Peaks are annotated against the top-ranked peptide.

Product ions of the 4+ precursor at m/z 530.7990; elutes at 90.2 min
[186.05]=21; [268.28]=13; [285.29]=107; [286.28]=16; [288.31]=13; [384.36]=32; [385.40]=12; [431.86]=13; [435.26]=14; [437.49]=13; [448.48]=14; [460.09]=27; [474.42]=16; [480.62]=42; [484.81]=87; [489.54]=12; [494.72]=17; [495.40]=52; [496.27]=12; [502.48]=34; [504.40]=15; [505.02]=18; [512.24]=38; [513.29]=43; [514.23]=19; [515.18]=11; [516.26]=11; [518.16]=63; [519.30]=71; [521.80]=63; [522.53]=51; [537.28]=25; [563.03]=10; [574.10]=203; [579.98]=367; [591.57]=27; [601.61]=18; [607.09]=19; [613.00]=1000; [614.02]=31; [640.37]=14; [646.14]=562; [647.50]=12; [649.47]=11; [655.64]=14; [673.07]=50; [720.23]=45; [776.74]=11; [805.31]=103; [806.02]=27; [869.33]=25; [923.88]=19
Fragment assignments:
186.05	b2
285.29	b3
384.36	b4
480.62	y12+++
495.40	b5-NH3
496.27	b5-NH3 13C
518.16	y13+++
522.53	y4
537.28	y14+++
579.98	y15+++
613.00	y16+++
646.14	y17+++
720.23	y12++
805.31	y14++
869.33	y15++
Leading candidate: NAVVQGLE[Carbamidomethyl]QPHGLVVHPLR
Conf.: 30%
Also possible: NAVVQGLEQPH[Carbamidomethyl]GLVVHPLR 20%; NAVVQGLEQPHGLVVH[Carbamidomethyl]PLR 10%

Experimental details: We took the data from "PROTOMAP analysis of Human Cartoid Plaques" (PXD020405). The sample was obtained from Homo sapiens. Sample conditions: material: carotid atherosclerotic plaque tissue; clinical group: carotid atherosclerosis; method: SDS-PAGE in-gel tryptic digest, label-free LC-MS/MS; fraction: gel band 1. Protease for the digest: trypsin. Fragmentation was carried out by CID. Fragments were measured at unit resolution, so match them within 0.5 m/z.